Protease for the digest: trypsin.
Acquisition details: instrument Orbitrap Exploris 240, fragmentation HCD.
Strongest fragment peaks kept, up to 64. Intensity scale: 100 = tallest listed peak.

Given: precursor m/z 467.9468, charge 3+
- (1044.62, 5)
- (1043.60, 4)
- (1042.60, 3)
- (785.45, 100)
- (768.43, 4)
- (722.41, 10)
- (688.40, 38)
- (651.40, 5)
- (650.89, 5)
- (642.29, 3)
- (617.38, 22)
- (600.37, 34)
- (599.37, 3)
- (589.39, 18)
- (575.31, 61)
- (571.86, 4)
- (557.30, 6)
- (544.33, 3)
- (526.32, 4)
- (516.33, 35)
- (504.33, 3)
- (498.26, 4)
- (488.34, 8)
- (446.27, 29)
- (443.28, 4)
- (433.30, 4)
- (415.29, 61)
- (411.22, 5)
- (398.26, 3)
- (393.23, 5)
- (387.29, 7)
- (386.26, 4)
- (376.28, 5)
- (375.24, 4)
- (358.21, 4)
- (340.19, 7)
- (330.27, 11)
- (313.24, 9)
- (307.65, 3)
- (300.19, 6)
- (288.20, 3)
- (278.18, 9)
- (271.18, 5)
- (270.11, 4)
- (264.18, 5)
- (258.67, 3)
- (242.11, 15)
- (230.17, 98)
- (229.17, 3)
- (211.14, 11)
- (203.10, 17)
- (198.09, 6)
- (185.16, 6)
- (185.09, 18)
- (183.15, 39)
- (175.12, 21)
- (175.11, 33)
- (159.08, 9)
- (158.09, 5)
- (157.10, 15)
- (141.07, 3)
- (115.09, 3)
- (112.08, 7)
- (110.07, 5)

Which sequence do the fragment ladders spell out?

The precursor sits at m/z 467.9468 with charge 3+, so the neutral mass is 1400.819 Da.

Here is the y series, read from the C-terminus and starting from water plus a proton (19.018):
y1 175.12: +156.10 = R
y2 288.20: +113.08 = L/I
y3 375.24: +87.04 = S
y4 446.27: +71.03 = A
y5 575.31: +129.04 = E
y6 688.40: +113.09 = L/I
y7 785.45: +97.05 = P
From the final y ion to the whole peptide (MH+): 616.38 = a gap, left open

b-ion series, N-terminus onward, starting at 1.007 (a proton):
b2 203.10: +202.09 = a gap that fits A + M, or T + T (order open)
b4 617.38: +414.28 = a gap that fits G + K(+229.16) (order open)

Putting the steps together: <gap 202.09><gap 414.28>PLEASLR. This is not a full sequence. L stands for leucine or isoleucine, which have the same mass.

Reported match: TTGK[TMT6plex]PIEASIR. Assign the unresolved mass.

- TT: calculated 202.095, observed 202.09
- GK[TMT6plex]: calculated 414.279, observed 414.28
Total: 1400.819 Da calculated, 1400.819 Da from the precursor.

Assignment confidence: 0.99
Fragment ions: 141.07 = int(TG-H2O); 158.09 = y1-NH3; 159.08 = int(TG); 175.11 = a2; 175.12 = y1; 183.15 = int(PI-CO); 185.09 = b2-H2O; 203.10 = b2; 211.14 = int(PI); 230.17 = whole tag; 242.11 = b3-H2O; 271.18 = y2-NH3; 288.20 = y2; 300.19 = b4-H2O++; 340.19 = int(PIE); 358.21 = y3-NH3; 375.24 = y3; 387.29 = int(GK[TMT6plex]-CO); 393.23 = y7++; 411.22 = int(PIEA); 415.29 = int(GK[TMT6plex]); 446.27 = y4; 498.26 = int(PIEAS); 516.33 = int(TGK[TMT6plex]); 557.30 = y5-H2O; 571.86 = y8++; 575.31 = y5; 589.39 = a4; 599.37 = b4-H2O; 600.37 = y9++; 617.38 = b4; 650.89 = y10++; 651.40 = y10++ isotope; 688.40 = y6; 768.43 = y7-NH3; 785.45 = y7